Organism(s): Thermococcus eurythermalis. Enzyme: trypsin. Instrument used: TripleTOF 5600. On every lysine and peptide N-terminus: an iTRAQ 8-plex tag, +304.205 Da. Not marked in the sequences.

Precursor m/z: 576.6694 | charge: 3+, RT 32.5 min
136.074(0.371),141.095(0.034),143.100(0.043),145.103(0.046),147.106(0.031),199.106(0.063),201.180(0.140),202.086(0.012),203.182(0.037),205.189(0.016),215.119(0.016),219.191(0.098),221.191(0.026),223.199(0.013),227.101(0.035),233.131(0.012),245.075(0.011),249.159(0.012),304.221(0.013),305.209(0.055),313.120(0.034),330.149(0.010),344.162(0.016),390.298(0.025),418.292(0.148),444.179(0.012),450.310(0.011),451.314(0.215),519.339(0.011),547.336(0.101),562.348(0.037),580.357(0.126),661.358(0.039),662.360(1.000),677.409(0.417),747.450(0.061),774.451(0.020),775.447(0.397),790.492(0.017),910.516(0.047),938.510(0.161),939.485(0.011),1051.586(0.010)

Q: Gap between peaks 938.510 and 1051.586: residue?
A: Spacing 113.076 -> leucine or isoleucine (L/I), residue mass 113.084.

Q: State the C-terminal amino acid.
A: K (lysine).

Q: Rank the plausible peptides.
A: LEDIYLPEK
How sure: firm

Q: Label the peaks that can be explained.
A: y1 451.314; y2 580.357; y3 677.409; y4 790.492; b1 418.292; b2 547.336; b3 662.360; b4 775.447; b5 938.510; b6 1051.586; y2-H2O 562.348; a1 390.298; a2 519.339; a4 747.450; a5 910.516; internal PE-CO 199.106; internal PE 227.101; internal ED 245.075; imm(Y) 136.074; tag ion 305.209

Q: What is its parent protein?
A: Ribulose bisphosphate carboxylase (rbcL, A0A097QQY5), residues 123 to 131.